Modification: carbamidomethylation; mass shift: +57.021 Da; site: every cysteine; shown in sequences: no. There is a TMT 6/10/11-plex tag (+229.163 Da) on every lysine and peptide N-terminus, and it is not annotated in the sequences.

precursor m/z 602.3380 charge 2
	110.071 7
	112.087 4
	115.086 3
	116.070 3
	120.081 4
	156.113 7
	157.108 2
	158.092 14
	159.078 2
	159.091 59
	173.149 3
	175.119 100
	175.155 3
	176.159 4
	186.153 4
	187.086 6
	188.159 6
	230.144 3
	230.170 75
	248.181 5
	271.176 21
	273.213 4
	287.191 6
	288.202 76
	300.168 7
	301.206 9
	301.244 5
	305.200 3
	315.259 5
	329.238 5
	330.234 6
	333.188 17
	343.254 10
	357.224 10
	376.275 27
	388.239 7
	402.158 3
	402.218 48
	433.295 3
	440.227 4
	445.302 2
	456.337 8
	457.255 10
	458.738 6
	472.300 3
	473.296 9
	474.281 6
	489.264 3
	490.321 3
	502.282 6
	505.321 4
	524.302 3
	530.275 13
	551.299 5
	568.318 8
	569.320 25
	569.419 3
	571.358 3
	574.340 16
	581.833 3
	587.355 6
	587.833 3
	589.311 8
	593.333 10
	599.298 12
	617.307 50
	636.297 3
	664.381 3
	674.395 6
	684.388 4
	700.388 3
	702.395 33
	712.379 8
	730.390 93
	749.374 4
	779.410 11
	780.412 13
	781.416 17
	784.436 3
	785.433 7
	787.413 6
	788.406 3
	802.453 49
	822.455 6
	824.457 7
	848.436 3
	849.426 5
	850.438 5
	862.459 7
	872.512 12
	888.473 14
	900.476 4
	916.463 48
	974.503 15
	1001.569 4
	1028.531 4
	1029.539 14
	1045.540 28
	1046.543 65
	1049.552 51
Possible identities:
* GDQSLWIR, 99%
PTMs: only the fixed ones | Theoretical neutral mass: 1202.6611 Da | Error: +0.3 ppm | Precursor neutral mass: 1202.661 Da | Order not shown by the fragments: none
What each peak is: 175.119 y1; 730.390 b5; 288.202 y2; 230.170 whole tag; 159.091 immonium W; 617.307 b4; 802.453 y6; 402.218 b2; 916.463 b6; 702.395 a5; 271.176 y2-NH3; 158.092 y1-NH3; 888.473 a6; 530.275 b3; 599.298 b4-H2O; 593.333 prec-H2O^2; 457.255 y3-NH3; 712.379 b5-H2O; 589.311 a4; 785.433 y6-NH3; 300.168 LW internal; 474.281 y3; 674.395 y5; 287.191 b1; 502.282 a3; 112.087 immonium R-NH3; 784.436 y6-H2O; 157.108 y1-H2O
Probably mixed in: LLLSTDSAR, 2+, precursor 602.86. Ions: 333.188 y3; 456.337 b2; 569.419 b3; 636.297 y6; 749.374 y7; 862.459 y8

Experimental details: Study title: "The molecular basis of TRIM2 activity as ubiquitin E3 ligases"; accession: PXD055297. Species in the dataset: Homo sapiens and Mus musculus. Sample details: method: TMT isobaric labelling, high pH reversed-phase fractionation, nanoLC-MS/MS DDA; fraction: fraction 11. Digestion was done with trypsin. Fragmentation = HCD.